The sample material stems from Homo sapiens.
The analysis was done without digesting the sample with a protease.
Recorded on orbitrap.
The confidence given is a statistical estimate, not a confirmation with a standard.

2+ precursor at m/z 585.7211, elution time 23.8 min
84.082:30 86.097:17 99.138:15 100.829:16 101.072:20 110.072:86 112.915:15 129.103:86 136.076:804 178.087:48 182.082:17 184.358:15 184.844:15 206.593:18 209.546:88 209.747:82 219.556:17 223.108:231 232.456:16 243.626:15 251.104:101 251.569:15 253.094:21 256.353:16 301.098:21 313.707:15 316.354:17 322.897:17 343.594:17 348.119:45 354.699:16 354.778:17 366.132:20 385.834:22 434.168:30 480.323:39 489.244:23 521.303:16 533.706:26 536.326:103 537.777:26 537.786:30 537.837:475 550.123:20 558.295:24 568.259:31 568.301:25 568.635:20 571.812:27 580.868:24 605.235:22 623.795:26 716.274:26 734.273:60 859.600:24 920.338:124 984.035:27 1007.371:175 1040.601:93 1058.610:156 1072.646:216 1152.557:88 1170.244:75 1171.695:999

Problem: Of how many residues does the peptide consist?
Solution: Residue count: 10.

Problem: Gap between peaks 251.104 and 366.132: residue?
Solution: The two peaks differ by 115.028; this matches aspartate (D), residue mass 115.027.

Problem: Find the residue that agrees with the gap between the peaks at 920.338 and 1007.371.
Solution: The observed gap, 87.033, agrees with the residue mass of serine (S), 87.032.

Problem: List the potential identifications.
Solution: YSDAENGHDY (prob. 0.99)

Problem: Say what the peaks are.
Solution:
182.08: y1
434.17: y3
605.24: y5
734.27: y6
920.34: y8
1007.37: y9
251.10: b2
366.13: b3
348.12: b3-H2O
223.11: a2
110.07: immonium H
136.08: immonium Y

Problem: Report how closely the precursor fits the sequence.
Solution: The deviation from the calculated m/z of 585.7203 is +1.3 ppm.

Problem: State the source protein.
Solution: Transmembrane channel-like protein 5 (TMC5, Q6UXY8), residues 243 to 252.